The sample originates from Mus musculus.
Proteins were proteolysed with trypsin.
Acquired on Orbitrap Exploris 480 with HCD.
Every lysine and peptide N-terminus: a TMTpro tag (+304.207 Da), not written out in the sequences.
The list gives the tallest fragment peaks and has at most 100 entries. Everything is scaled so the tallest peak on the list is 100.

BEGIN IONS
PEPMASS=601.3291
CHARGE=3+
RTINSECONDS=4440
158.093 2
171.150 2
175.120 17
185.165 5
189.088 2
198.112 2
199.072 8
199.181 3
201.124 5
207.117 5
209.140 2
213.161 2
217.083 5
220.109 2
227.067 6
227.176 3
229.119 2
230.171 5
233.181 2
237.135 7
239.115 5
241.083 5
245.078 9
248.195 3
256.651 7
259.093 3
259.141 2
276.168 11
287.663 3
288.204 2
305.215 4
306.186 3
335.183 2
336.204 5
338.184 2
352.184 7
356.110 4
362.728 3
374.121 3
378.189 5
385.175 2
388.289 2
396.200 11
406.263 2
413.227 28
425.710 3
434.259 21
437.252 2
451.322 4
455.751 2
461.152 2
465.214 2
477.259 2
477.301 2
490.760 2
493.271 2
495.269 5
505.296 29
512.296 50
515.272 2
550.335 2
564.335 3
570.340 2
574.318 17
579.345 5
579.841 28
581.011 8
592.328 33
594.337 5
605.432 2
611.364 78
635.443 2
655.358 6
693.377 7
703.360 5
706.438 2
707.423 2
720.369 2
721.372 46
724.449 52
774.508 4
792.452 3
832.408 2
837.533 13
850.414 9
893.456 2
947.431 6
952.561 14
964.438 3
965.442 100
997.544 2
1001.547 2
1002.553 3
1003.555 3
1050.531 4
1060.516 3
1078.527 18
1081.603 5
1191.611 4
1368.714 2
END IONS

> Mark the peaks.
158.093 = y1-NH3, 175.120 = y1, 185.165 = internal LV-CO, 189.088 = internal SE-CO, 198.112 = y3-H2O(2+), 199.072 = internal SE-H2O, 199.181 = internal LL-CO, 201.124 = internal DL-CO, 207.117 = y3(2+), 209.140 = internal VH-CO, 213.161 = internal LV, 217.083 = internal SE, 227.067 = internal ED-H2O, 227.176 = internal LL, 229.119 = internal DL, 237.135 = internal VH, 239.115 = internal HT, 241.083 = internal EE-H2O, 245.078 = internal ED, 256.651 = y4(2+), 259.093 = internal EE, 259.141 = y2-NH3, 276.168 = y2, 305.215 = intact tag, 306.186 = y5(2+), 336.204 = internal VVH, 338.184 = internal VHT, 356.110 = internal EED-H2O, 362.728 = y6(2+), 374.121 = internal EED, 396.200 = y3-NH3, 406.263 = a1, 413.227 = y3, 434.259 = b1, 437.252 = internal VVHT, 461.152 = internal SEED, 477.301 = a2, 495.269 = y4-NH3, 505.296 = b2, 512.296 = y4, 564.335 = a3, 574.318 = b3-H2O, 592.328 = b3, 594.337 = y5-NH3, 611.364 = y5, 693.377 = a4, 703.360 = b4-H2O, 706.438 = y6-H2O, 707.423 = y6-NH3, 721.372 = b4, 724.449 = y6, 832.408 = b5-H2O, 837.533 = y7, 850.414 = b5, 947.431 = b6-H2O, 952.561 = y8, 965.442 = b6, 1050.531 = a7, 1060.516 = b7-H2O, 1078.527 = b7, 1081.603 = y9, 1191.611 = b8, 1368.714 = y12

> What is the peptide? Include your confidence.
EASEEDLLVVHTR (prob. 99%)

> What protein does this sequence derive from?
Histone deacetylase 11 (Hdac11, Q91WA3), residues 65 to 77.

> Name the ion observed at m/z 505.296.
The ion b2 gives the peak at m/z 505.296; it corresponds to the first 2 residues (EA), charge 1+.

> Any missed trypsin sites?
Missed sites: 0.

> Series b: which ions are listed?
b1, b2, b3, b4, b5, b6, b7 and b8.